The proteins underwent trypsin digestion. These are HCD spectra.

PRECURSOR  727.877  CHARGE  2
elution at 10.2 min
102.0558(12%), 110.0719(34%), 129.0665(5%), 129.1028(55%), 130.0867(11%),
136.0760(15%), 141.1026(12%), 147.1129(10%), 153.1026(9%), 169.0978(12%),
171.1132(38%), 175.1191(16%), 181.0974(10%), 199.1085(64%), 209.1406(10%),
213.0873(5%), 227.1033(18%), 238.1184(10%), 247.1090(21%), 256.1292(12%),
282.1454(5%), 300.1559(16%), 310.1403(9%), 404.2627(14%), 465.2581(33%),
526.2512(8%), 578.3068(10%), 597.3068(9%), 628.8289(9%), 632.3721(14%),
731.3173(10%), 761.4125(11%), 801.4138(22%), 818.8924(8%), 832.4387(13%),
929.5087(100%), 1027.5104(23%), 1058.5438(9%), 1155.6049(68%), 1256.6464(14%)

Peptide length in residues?
Residues: 13.

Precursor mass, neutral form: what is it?
1453.739 Da, i.e. (m/z − 1.00728) × 2.

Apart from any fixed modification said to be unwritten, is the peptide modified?
None.

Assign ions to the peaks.
929.5087 -> y8 | 1155.6049 -> y10 | 199.1085 -> b2 | 129.1028 -> y1-H2O | 171.1132 -> a2 | 465.2581 -> y8(2+) | 227.1033 -> int PE | 300.1559 -> b3 | 404.2627 -> y3 | 1256.6464 -> y11 | 632.3721 -> y5 | 141.1026 -> int PA-CO | 169.0978 -> int PA | 102.0558 -> Imm-E | 130.0867 -> y1-NH3 | 761.4125 -> y6 | 578.3068 -> y10(2+) | 181.0974 -> b2-H2O | 147.1129 -> y1 | 628.8289 -> y11(2+) | 1058.5438 -> y9 | 526.2512 -> b5 | 282.1454 -> b3-H2O

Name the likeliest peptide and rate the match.
TPTPEPAEVETRK
Match confidence: very high